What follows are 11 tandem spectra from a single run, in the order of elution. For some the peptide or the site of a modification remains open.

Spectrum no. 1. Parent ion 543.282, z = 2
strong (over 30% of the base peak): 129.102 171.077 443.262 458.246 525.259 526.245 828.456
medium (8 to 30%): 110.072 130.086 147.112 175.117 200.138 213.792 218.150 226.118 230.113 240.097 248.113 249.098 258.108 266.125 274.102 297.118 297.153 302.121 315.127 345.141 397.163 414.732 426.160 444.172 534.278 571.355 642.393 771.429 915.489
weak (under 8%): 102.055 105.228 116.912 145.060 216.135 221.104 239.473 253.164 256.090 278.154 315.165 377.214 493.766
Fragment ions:
mz,ion
443.262,y4
129.102,y1-18
458.246,y9^2
828.456,y8
171.077,b2
642.393,y6
297.118,b4-18
571.355,y5
534.278,parent-18^2
240.097,b3-18
258.108,b3
147.112,y1
414.732,y8^2
915.489,y9
771.429,y7
274.102,SGE internal
444.172,b5
315.127,b4
230.113,a3
218.150,y2
130.086,y1-17
226.118,PQ internal
297.153,PQA internal
426.160,b5-18
345.141,ASGE internal
200.138,y2-18
256.090,SGE-18 internal
102.055,immonium E
145.060,SG internal
377.214,y7-18^2
493.766,y10^2
Peptide: [Formyl]-AASGEAKPQAK [very likely]
Modified residues: formylation on the N-terminus
Theoretical neutral mass: 1084.5513 Da
Bonds covered: 9 of 10
Protein match: Histone H1.2 (H1-2, P15864)
Protein positions: 111-121
Neutral mass: 1084.549 Da

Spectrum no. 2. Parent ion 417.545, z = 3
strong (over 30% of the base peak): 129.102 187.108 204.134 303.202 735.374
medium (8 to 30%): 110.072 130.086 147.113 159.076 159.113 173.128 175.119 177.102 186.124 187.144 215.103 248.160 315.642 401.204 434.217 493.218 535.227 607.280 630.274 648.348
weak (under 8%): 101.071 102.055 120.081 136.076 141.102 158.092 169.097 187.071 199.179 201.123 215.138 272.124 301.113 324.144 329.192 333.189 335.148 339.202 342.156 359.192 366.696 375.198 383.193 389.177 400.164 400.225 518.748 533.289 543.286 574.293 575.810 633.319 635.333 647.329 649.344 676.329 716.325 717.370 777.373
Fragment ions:
mz,ion
175.119,y1
187.144,a2
215.138,b2
777.373,y6
676.329,y5
158.092,y1-17
102.055,immonium E
518.748,y9^2
Peptide: TLTGTTEES[Formyl]KR [long shot]; alternatively TLTGTTEESK[Formyl]R [long shot]
Neutral mass: 1249.613 Da

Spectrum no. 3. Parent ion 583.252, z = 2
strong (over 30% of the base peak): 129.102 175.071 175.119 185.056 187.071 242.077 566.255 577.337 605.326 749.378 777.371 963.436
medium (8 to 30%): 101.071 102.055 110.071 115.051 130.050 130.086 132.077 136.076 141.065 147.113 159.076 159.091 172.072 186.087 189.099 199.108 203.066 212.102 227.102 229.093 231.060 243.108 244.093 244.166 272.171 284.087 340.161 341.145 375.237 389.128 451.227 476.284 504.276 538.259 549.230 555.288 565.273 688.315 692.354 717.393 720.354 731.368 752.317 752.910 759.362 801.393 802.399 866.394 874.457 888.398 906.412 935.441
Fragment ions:
mz,ion
777.371,y7
242.077,b3-18
175.119,y1
185.056,b2-18
963.436,y9
175.071,a2
605.326,y5
203.066,b2
102.055,immonium E
476.284,y4
906.412,y8
720.354,y6
244.093,GEG internal
888.398,y8-18
375.237,y3
389.128,b4
759.362,y7-18
Peptide: DSGEGDT[Formyl]TSLR [toss-up]; alternatively DSGEGDTT[Formyl]SLR [long shot]; alternatively DSGEGDTTS[Formyl]LR [long shot]
Protein match: Ankyrin-1 (Ank1, Q02357)
Protein positions: 1157-1167
Neutral mass: 1164.489 Da

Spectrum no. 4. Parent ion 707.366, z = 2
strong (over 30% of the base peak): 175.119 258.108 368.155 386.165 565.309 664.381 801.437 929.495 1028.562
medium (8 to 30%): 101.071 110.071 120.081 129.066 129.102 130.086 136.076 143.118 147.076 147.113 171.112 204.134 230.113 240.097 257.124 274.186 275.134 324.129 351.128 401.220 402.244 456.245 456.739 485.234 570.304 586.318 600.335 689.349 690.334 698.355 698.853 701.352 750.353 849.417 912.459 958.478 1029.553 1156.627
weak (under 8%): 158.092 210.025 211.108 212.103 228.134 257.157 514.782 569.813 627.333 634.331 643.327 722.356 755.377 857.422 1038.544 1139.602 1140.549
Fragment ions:
mz,ion
801.437,y6
929.495,y7
565.309,y4
386.165,b3
1028.562,y8
664.381,y5
258.108,b2
175.119,y1
368.155,b3-18
240.097,b2-18
485.234,b4
698.853,parent-17^2
110.071,immonium H
698.355,parent-18^2
101.071,immonium Q
750.353,b6
912.459,y7-17
1156.627,y9
401.220,y6^2
257.124,QQ internal
570.304,y9-17^2
402.244,y3
136.076,immonium Y
849.417,b7
274.186,y2
230.113,a2
456.739,y7-17^2
257.157,y2-17
514.782,y8^2
228.134,QV internal
634.331,y10-17^2
1140.549,b9
722.356,a6
158.092,y1-17
1139.602,y9-17
Peptide: [Formyl]-TQQVQHVYQVR [very likely]
Modified residues: formylation on the N-terminus
Theoretical neutral mass: 1412.7161 Da
Bonds covered: 9 of 10
Protein match: Integrin alpha-L (Itgal, P24063)
Protein positions: 942-952
Neutral mass: 1412.717 Da

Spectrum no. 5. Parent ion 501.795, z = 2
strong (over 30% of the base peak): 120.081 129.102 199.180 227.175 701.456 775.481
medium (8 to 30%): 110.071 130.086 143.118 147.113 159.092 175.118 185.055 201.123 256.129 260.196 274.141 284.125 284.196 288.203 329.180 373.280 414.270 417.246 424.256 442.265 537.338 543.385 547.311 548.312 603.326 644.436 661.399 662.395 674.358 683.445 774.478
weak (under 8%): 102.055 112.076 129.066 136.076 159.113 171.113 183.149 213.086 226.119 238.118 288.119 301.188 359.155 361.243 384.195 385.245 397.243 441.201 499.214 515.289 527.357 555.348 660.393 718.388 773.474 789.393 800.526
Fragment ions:
mz,ion
701.456,y7
129.102,y1-18
147.113,y1
260.196,y2
683.445,y7-18
284.125,b3-18
130.086,y1-17
644.436,y6
543.385,y5
329.180,GTGL internal
373.280,y3
274.141,a3
185.055,b2-18
284.196,GLL internal
359.155,b4
499.214,b6-18
800.526,y8
385.245,TGLL internal
Peptide: [Formyl]-SSVGTGLLLK [likely]; alternatively S[Formyl]SVGTGLLLK [long shot]; alternatively SS[Formyl]VGTGLLLK [long shot]
Protein match: Transferrin receptor protein 1 (Tfrc, Q62351)
Protein positions: 422-431
Neutral mass: 1001.575 Da

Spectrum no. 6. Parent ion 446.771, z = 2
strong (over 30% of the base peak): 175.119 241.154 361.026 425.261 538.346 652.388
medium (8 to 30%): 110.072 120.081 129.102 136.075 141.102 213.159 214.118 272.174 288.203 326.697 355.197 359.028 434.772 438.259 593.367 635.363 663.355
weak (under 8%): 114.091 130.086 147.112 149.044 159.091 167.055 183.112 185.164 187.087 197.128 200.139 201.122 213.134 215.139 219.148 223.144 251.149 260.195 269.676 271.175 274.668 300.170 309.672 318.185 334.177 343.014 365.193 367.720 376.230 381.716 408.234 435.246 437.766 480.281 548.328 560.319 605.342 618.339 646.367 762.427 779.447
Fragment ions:
mz,ion
652.388,y5
425.261,y3
538.346,y4
175.119,y1
241.154,b2
288.203,y2
635.363,y5-17
438.259,parent-17^2
326.697,y5^2
110.072,immonium H
355.197,b3
213.159,a2
214.118,VN internal
376.230,y6^2
367.720,y6-17^2
318.185,y5-17^2
251.149,LH internal
437.766,parent-18^2
269.676,y4^2
408.234,y3-17
365.193,NLH internal
223.144,b2-18
271.175,y2-17
114.091,a1
605.342,b5
Peptide: [Formyl]-LVNLHLR [likely]
Neutral mass: 891.527 Da

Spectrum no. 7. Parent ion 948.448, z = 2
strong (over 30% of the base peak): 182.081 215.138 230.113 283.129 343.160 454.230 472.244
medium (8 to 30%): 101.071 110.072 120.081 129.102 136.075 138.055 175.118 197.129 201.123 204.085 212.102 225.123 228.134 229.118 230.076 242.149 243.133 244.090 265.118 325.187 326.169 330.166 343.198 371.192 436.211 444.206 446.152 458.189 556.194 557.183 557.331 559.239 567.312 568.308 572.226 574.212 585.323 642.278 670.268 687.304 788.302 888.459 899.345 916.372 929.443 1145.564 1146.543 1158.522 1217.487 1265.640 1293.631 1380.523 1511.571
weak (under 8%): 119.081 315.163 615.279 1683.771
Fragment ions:
mz,ion
283.129,y2
182.081,y1
230.113,TQ internal
215.138,a2
472.244,b4
454.230,b4-18
343.160,NDI internal
585.323,b5
230.076,ND internal
243.133,b2
201.123,DI-28 internal
326.169,b3-18
446.152,DTND internal
567.312,b5-18
343.198,ITQ internal
136.075,immonium Y
229.118,DI internal
265.118,y2-18
242.149,QI internal
225.123,b2-18
101.071,immonium Q
1158.522,b10
557.331,a5
444.206,TNDI internal
212.102,TQ-18 internal
458.189,DIND internal
244.090,QD internal
330.166,DIT internal
325.187,ITQ-18 internal
228.134,IN internal
Peptide: EITQIQDTNDINDITY [very likely]
Modified residues: none
Theoretical neutral mass: 1894.8796 Da
Bonds covered: 6 of 15
Neutral mass: 1894.881 Da

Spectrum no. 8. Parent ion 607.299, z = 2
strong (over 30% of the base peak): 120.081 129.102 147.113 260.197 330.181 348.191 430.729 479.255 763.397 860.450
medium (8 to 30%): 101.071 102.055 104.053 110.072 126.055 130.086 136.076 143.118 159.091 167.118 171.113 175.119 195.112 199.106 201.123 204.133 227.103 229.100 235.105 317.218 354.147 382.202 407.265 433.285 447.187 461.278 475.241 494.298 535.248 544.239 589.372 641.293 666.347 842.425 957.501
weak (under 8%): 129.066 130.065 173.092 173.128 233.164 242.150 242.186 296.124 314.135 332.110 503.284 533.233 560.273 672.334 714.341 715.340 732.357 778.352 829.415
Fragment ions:
mz,ion
430.729,y8^2
860.450,y8
763.397,y7
479.255,y9^2
129.102,y1-18
147.113,y1
317.218,y3
229.100,a2
544.239,PPYAD internal
382.202,y7^2
136.076,immonium Y
143.118,LG-28 internal
354.147,b3
641.293,PPPYAD internal
957.501,y9
195.112,PP internal
666.347,y6
171.113,LG internal
204.133,y2
130.086,y1-17
167.118,PP-28 internal
447.187,PYAD internal
235.105,YA internal
503.284,y5
560.273,PYADL internal
Peptide: C[Pyro-carbamidomethyl]IPPPYADLGK [likely]
Neutral mass: 1212.583 Da

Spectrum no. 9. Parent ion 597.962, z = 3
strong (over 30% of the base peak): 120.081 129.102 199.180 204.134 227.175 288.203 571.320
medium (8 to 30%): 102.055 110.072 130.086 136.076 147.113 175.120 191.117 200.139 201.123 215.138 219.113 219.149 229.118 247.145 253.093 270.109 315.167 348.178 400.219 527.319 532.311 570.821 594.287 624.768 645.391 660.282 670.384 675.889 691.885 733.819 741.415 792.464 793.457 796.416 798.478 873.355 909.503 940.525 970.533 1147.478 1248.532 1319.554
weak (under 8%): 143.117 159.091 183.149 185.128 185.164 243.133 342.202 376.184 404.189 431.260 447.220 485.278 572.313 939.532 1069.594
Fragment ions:
mz,ion
120.081,immonium F
199.180,a2
227.175,b2
129.102,y1-18
204.134,y2
270.109,ATD[Dehydrated] internal
660.282,y13^2
645.391,b6
624.768,y12^2
110.072,immonium H
1248.532,y12
733.819,y14^2
1147.478,y11
1319.554,y13
130.086,y1-17
147.113,y1
594.287,y6
447.220,y5
376.184,y4
Peptide: LLVFATD[Dehydrated]DGFHFAGDGK [toss-up]; alternatively LLVFATDD[Dehydrated]GFHFAGDGK [toss-up]
Protein match: Integrin beta-2 (Itgb2, P11835)
Protein positions: 259-275
Neutral mass: 1790.864 Da

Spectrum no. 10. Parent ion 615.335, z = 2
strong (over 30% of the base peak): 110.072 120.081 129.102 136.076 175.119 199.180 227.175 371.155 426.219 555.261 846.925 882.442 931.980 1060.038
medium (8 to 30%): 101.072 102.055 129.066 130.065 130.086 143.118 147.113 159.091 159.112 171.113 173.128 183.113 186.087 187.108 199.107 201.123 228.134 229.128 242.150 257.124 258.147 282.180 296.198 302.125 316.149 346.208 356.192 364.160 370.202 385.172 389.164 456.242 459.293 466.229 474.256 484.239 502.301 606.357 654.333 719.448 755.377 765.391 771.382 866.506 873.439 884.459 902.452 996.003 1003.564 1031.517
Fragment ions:
mz,ion
120.081,immonium F
110.072,immonium H
129.102,y1-18
147.113,y1
866.506,y7
101.072,immonium Q
258.147,y2-17
719.448,y6
130.086,y1-17
102.055,immonium E
771.382,b6
364.160,b3
199.107,a2
346.208,y3
884.459,b7
606.357,y5
1003.564,y8
459.293,y4
Peptide: PEHFLFLAQK [very likely]
Modified residues: none
Theoretical neutral mass: 1228.6604 Da
Bonds covered: 7 of 9
Protein match: Signal transducer and transcription activator 6 (Stat6, P52633)
Protein positions: 471-480
Neutral mass: 1228.655 Da

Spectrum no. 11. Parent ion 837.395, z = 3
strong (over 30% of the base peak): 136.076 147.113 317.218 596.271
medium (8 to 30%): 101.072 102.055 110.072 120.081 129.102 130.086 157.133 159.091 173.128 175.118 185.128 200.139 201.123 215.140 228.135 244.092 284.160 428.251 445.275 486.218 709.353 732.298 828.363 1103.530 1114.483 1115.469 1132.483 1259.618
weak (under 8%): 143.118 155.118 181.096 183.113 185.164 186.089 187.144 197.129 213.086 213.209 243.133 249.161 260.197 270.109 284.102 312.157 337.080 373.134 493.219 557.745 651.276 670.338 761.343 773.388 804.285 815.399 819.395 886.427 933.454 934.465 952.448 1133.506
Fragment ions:
mz,ion
317.218,y3
596.271,y5
147.113,y1
445.275,y4
129.102,y1-18
130.086,y1-17
102.055,immonium E
159.091,immonium W
185.128,IA internal
428.251,y4-17
1115.469,b10-17
1114.483,b10-18
709.353,y6
1132.483,b10
486.218,IEDQ internal
101.072,immonium Q
732.298,b6
828.363,b7-17
215.140,TL internal
157.133,IA-28 internal
244.092,DQ internal
197.129,TL-18 internal
373.134,EDQ internal
243.133,EI internal
260.197,y2
952.448,y8
187.144,TL-28 internal
284.102,b2-17
186.089,QG internal
337.080,C[Trioxidation]QG internal
Peptide: WNTDNTLGTEIAIEDQIC[Trioxidation]QGLK [toss-up]
Neutral mass: 2509.163 Da

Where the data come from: Species: Mus musculus. Sample details: genotype: wild type; material: spleen; extract: integral membrane fraction (carbonate-extracted); time: adult. For digestion, trypsin was used.